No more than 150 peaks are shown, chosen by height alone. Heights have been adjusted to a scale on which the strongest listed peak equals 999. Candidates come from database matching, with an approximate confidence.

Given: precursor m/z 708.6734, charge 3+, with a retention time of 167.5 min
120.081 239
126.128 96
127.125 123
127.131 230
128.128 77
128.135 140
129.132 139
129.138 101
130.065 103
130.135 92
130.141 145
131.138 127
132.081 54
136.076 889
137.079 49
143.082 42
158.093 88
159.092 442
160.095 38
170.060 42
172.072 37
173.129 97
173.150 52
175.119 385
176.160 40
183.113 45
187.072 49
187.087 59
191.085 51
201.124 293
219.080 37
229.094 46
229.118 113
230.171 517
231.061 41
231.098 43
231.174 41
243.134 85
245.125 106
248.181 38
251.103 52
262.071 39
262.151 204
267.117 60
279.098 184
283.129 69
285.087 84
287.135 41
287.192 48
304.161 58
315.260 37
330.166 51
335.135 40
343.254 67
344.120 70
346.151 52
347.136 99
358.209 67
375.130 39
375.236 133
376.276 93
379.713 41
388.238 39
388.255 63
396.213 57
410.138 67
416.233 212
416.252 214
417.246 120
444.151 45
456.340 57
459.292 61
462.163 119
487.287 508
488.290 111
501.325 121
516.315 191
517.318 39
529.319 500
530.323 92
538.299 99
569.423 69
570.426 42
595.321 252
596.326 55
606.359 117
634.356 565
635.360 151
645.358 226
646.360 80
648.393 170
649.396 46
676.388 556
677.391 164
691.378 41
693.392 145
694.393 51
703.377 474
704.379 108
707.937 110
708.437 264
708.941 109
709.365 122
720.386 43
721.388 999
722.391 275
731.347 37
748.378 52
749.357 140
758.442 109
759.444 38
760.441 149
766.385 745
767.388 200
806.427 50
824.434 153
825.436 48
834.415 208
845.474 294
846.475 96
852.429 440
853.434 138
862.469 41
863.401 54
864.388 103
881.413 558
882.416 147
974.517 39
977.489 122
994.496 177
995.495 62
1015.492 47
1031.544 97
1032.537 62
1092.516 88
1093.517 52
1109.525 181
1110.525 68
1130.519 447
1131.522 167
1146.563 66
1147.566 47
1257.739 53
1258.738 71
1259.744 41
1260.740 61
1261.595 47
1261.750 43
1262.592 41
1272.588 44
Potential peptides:
1. [+229.1629]-WAFSMYDLDGNGYISR | almost certain, 99%
Molecular formula: C94[13C]4H139N22[15N]O28S | Precursor mass error: -0.1 ppm | Share of listed intensity explained: 67% | Backbone bonds with an ion: 14 of 15 | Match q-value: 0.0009 | Order taken from the database: G10-N11
Matched peaks:
m/z 120.081: imm. F
m/z 126.128: tag reporter
m/z 127.125: tag reporter
m/z 127.131: tag reporter
m/z 128.128: tag reporter
m/z 128.135: tag reporter
m/z 129.132: tag reporter
m/z 129.138: tag reporter
m/z 130.135: tag reporter
m/z 130.141: tag reporter
m/z 131.138: tag reporter
m/z 136.076: imm. Y
m/z 137.079: imm. Y 13C
m/z 158.093: y1-17
m/z 159.092: imm. W
m/z 160.095: imm. W 13C
m/z 172.072: GN internal
m/z 173.129: IS-28 internal
m/z 175.119: y1
m/z 183.113: IS-18 internal
m/z 191.085: SM-28 internal
m/z 201.124: IS internal
m/z 219.080: SM internal
m/z 229.094: GNG internal
m/z 229.118: DL internal
m/z 230.171: whole tag
m/z 231.174: whole tag 13C
m/z 245.125: y2-17
m/z 251.103: YD-28 internal
m/z 262.151: y2
m/z 279.098: YD internal
m/z 335.135: NGY internal
m/z 344.120: DGNG internal
m/z 358.209: y3-17
m/z 375.236: y3
m/z 388.255: a1
m/z 410.138: MYD internal
m/z 416.252: b1
m/z 459.292: a2
m/z 487.287: b2
m/z 488.290: b2 13C
m/z 538.299: y4
m/z 595.321: y5
m/z 596.326: y5 13C
m/z 606.359: a3
m/z 634.356: b3
m/z 635.360: b3 13C
m/z 693.392: a4
m/z 694.393: a4 13C
m/z 703.377: b4-18
m/z 704.379: b4-18 13C
m/z 721.388: b4
m/z 722.391: b4 13C
m/z 748.378: y7-18
m/z 749.357: y7-17
m/z 766.385: y7
m/z 767.388: y7 13C
m/z 824.434: a5
m/z 825.436: a5 13C
m/z 834.415: b5-18
m/z 852.429: b5
m/z 853.434: b5 13C
m/z 863.401: y8-18
m/z 864.388: y8-17
m/z 881.413: y8
m/z 882.416: y8 13C
m/z 994.496: y9
m/z 995.495: y9 13C
m/z 1015.492: b6
m/z 1109.525: y10
m/z 1110.525: y10 13C
m/z 1130.519: b7
m/z 1131.522: b7 13C
m/z 1272.588: y11

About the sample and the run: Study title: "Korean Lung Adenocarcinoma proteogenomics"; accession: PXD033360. organism=Homo sapiens. Sample details: material: lung tissue; clinical group: never-smoker lung adenocarcinoma without EGFR or ALK alteration; extract: tryptic peptides, high-pH reversed-phase fraction, global proteome; fraction: 10. Enzyme used for proteolysis: trypsin. Recorded with HCD fragmentation (instrument: Q Exactive).